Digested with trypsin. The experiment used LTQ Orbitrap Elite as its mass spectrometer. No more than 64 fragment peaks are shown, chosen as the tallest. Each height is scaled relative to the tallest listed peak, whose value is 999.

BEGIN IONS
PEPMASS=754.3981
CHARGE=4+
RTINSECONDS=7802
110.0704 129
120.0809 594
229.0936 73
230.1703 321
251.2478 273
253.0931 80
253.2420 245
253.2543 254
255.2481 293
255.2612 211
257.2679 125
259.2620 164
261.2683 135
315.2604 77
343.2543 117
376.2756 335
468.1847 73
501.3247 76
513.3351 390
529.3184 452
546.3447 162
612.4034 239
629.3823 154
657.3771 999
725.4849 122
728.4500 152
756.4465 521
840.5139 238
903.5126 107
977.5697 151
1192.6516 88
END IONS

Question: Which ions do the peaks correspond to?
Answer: 376.2756 y1, 513.3351 y2, 612.4034 y3, 725.4849 y4, 840.5139 y5, 977.5697 y6, 343.2543 b1, 529.3184 b3, 657.3771 b4, 756.4465 b5, 903.5126 b6, 315.2604 a1, 501.3247 a3, 629.3823 a4, 728.4500 a5, 229.0936 internal NN, 253.0931 internal HD, 468.1847 internal SQHD, 110.0704 imm H, 120.0809 imm F, 230.1703 intact tag

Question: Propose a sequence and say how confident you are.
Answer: [TMT6plex]-IGEQVFNNNELSTFSQHDIVHK[TMT6plex], probability 99%

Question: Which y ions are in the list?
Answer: y1, y2, y3, y4, y5 and y6.

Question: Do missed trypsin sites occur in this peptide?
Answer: No missed sites.

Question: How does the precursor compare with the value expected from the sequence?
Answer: The deviation from the calculated m/z of 754.3989 is -1.0 ppm.